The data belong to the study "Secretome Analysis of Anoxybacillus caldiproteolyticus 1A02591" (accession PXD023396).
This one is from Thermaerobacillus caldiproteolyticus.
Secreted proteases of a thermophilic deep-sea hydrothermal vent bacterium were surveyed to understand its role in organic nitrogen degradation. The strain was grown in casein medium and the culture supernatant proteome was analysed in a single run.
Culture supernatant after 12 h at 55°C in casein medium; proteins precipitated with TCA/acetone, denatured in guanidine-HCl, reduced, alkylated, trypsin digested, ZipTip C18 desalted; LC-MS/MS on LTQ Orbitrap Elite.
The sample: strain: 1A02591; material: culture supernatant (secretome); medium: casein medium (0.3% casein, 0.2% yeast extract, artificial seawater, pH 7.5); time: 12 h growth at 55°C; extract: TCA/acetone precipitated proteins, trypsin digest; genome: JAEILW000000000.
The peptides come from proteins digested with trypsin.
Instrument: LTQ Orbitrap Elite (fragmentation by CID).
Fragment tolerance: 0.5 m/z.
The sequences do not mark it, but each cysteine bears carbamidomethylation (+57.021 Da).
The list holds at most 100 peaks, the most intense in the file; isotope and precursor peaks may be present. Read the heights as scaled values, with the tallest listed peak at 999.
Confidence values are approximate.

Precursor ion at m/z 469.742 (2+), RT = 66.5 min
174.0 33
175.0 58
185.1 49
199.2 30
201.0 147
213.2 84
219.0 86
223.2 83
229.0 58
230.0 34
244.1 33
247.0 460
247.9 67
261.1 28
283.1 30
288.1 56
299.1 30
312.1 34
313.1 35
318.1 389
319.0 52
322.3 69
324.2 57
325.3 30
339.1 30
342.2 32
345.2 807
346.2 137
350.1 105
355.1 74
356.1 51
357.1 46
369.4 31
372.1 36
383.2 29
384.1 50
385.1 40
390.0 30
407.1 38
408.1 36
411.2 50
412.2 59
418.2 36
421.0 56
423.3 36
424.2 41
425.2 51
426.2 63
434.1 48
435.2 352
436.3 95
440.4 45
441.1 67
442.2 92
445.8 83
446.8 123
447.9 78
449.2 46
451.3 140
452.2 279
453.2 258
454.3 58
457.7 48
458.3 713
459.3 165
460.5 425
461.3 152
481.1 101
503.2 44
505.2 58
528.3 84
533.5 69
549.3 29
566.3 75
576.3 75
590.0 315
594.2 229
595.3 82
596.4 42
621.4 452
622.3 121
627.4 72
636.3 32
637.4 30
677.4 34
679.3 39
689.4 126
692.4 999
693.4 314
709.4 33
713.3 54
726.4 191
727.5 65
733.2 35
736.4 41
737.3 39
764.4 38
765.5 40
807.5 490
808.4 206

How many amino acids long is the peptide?
A total of 8 residues.

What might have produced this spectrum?
MDAYIGLR - firm

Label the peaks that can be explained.
175.0: y1 | 219.0: a2 | 229.0: b2-H2O | 247.0: b2 | 288.1: y2 | 318.1: b3 | 345.2: y3 | 458.3: y4 | 459.3: y4 isotope | 460.5: precursor-H2O^2+ | 481.1: b4 | 576.3: b5-H2O | 594.2: b5 | 595.3: b5 isotope | 621.4: y5 | 622.3: y5 isotope | 692.4: y6 | 693.4: y6 isotope | 764.4: b7 | 807.5: y7 | 808.4: y7 isotope